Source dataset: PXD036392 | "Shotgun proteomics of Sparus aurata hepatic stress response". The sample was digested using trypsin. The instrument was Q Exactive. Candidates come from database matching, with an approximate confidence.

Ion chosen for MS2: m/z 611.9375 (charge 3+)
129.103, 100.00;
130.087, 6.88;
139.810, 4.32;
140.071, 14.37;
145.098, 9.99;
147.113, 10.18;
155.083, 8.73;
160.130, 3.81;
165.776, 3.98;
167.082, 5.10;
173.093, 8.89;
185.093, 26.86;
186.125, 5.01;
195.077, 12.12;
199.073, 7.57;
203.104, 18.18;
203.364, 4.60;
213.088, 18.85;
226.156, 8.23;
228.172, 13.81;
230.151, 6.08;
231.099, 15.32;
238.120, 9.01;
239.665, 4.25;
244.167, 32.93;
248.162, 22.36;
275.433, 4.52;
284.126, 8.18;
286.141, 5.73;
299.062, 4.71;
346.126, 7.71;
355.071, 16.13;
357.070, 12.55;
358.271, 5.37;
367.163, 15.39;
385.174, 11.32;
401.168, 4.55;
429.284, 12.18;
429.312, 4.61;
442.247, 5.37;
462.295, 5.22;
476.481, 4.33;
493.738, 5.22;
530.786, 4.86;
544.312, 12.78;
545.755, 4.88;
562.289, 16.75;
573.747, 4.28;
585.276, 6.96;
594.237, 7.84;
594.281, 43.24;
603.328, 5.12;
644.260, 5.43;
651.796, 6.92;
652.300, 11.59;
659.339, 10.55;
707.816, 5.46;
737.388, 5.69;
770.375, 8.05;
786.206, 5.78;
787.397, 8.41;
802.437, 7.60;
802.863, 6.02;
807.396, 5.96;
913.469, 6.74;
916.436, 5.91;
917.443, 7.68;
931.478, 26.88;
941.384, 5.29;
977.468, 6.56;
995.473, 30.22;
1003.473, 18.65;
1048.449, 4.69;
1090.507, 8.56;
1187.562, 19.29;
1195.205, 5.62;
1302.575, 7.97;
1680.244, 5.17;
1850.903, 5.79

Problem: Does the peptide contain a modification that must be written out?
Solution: Yes, this peptide has deamidation on N13.

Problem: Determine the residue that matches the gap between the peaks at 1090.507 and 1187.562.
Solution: The spacing of 97.055 matches proline (P), whose residue mass is 97.053.

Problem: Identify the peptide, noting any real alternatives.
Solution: ETATEDPSSEQDN(deam)GKPK (very strong)

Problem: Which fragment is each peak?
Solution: 129.103 is y1-18 | 130.087 is y1-17 | 147.113 is y1 | 203.104 is a2 | 213.088 is b2-18 | 226.156 is y2-18 | 231.099 is b2 | 244.167 is y2 | 284.126 is b3-18 | 346.126 is int(TED) | 385.174 is b4-18 | 401.168 is int(PSSE) | 429.284 is y4 | 544.312 is y5 | 545.755 is y10^2 | 585.276 is y11-18^2 | 594.281 is y11^2 | 644.260 is int(PSSEQD) | 651.796 is y12^2 | 659.339 is y6 | 770.375 is y7-17 | 787.397 is y7 | 916.436 is y8 | 1003.473 is y9 | 1090.507 is y10 | 1187.562 is y11 | 1302.575 is y12

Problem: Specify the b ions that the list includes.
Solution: b2.

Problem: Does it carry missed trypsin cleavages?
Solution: None present.

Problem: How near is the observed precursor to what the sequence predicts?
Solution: Calculated m/z 611.9377 implies an error of -0.3 ppm.

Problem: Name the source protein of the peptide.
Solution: Serine/threonine-protein phosphatase PGAM5, mitochondrial (PGAM5, A0A671TGM7), residues 90 to 106.